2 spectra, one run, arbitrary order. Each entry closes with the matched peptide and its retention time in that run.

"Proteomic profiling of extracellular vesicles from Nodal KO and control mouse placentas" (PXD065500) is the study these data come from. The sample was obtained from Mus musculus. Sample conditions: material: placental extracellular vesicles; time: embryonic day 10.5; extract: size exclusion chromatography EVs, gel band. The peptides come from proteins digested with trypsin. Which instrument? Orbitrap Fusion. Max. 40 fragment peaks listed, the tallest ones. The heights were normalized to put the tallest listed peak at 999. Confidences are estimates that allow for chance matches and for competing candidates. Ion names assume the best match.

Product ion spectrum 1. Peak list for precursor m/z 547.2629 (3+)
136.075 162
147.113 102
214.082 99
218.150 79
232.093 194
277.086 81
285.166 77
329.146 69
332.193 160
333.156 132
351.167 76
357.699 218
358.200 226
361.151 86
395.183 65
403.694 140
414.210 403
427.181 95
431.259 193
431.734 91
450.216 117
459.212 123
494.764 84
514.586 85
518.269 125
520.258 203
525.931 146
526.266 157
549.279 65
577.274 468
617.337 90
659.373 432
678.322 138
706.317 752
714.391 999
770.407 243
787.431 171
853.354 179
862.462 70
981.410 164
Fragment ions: Imm-Y (136.075), y1 (147.113), y2 (218.150), internal EM[Oxidation] (277.086), b2 (285.166), internal DVN (329.146), y3 (332.193), b3 (414.210), b6++ (427.181), y4 (431.259), precursor-CH4SO+++ (525.931), precursor-CH4SO+++ M+1 (526.266), a4 (549.279), b4 (577.274), y6 (659.373), a5 (678.322), b5 (706.317), y7-NH3 (770.407), y7 (787.431), b6 (853.354), b7 (981.410)
Candidate sequences:
#1 RQEYEM[Oxidation]QLDVNAK	confident, 99%
Likely co-fragmented peptide: SGSFPVNTQR, charge 2, m/z 546.78; its peaks: b3 (232.093), y4 (518.269), y5 (617.337), y6 (714.391)
tR = 27.2 min

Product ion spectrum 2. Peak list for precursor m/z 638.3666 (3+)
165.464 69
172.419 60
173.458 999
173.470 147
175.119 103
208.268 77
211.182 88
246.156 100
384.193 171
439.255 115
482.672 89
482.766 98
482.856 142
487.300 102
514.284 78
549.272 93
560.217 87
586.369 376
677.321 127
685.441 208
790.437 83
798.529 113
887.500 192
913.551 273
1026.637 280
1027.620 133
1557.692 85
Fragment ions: y1 (175.119), y2 (246.156), internal PLLD (439.255), y4 (487.300), b5 (549.272), y5 (586.369), b6 (677.321), y6 (685.441), y7 (798.529), y8 (913.551), y9 (1026.637)
Candidate sequences:
#1 NSLAYQPLLDLVVQLAR	confident, 99%
tR = 158.6 min